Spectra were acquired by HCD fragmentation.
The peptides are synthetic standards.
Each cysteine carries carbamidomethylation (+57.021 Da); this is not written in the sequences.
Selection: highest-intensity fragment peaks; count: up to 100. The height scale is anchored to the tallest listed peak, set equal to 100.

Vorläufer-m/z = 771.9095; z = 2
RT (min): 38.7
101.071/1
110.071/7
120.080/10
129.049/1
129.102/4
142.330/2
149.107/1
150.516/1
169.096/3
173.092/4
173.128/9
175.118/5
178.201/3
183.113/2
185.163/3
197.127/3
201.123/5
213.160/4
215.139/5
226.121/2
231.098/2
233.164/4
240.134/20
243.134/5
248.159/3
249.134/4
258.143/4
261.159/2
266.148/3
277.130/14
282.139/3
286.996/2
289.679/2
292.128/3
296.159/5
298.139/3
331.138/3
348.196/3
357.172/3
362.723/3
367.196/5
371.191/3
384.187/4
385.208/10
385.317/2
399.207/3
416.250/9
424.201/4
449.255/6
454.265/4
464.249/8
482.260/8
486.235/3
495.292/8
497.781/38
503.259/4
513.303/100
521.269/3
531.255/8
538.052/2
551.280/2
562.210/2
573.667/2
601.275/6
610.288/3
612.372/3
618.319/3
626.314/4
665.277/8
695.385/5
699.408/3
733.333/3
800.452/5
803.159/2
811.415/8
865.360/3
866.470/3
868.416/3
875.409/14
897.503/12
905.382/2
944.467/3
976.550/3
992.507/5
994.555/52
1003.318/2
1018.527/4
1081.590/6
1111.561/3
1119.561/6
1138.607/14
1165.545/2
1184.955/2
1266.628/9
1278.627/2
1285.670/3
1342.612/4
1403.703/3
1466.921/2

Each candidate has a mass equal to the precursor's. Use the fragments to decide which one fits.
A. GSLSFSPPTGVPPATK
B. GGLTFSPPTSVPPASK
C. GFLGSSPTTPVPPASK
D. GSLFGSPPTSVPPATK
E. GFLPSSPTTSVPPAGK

D, namely GSLFGSPPTSVPPATK.

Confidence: 99%
Labelled peaks:
513.303 y5+
994.555 y10+
497.781 y10++
240.134 b3-H2O+
1138.607 y12+
897.503 y9+
385.208 int. PTSV
120.080 imm(F)
173.128 int. SL-CO
416.250 y4+
495.292 y5-H2O+
482.260 int. PPTSV
531.255 b6-H2O+
449.255 y9++
1081.590 y11+
296.159 int. PPT
201.123 int. SL
367.196 int. PPAT
800.452 y8+
233.164 int. LF-CO
258.143 b3+
129.102 y1-H2O+
173.092 int. AT
266.148 int. PPA
169.096 int. PA
612.372 y6+
197.127 int. VP
248.159 y2+
1285.670 y13+
976.550 y10-H2O+
292.128 int. FGS
699.408 y7+
261.159 int. LF
183.113 int. SL-H2O